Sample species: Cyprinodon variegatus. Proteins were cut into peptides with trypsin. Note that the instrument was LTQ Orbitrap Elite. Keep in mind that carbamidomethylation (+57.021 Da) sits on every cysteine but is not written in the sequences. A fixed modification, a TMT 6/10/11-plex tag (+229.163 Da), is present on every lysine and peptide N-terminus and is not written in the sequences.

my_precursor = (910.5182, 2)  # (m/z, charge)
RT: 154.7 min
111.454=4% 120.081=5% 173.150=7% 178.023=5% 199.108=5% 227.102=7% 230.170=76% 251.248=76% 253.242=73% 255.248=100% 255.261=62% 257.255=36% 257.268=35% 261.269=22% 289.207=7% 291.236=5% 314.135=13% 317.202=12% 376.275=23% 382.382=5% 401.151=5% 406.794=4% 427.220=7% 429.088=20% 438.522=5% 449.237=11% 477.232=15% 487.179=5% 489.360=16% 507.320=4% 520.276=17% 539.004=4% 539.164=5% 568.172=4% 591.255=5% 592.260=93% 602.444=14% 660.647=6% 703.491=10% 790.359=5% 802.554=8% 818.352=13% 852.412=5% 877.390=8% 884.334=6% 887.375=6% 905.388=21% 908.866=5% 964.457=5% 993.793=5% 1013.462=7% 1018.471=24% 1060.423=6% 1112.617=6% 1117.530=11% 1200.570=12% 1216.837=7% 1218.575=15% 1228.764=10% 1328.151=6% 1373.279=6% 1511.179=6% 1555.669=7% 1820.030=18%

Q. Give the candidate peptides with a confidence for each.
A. SCDPESLVTLLK
Match probability: 99%

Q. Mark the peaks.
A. 592.26 b3+, 230.17 cleaved tag, 1018.47 b7+, 376.28 y1+, 905.39 b6+, 1820.03 precursor+, 489.36 y2+, 1218.58 b9+, 477.23 b2+, 602.44 y3+, 314.14 internal PES, 818.35 b5+, 1200.57 b9-H2O+, 317.20 b1+, 1117.53 b8+, 449.24 a2+, 1228.76 y9+, 703.49 y4+, 802.55 y5+, 877.39 a6+, 427.22 internal PESL, 289.21 a1+, 887.38 b6-H2O+, 790.36 a5+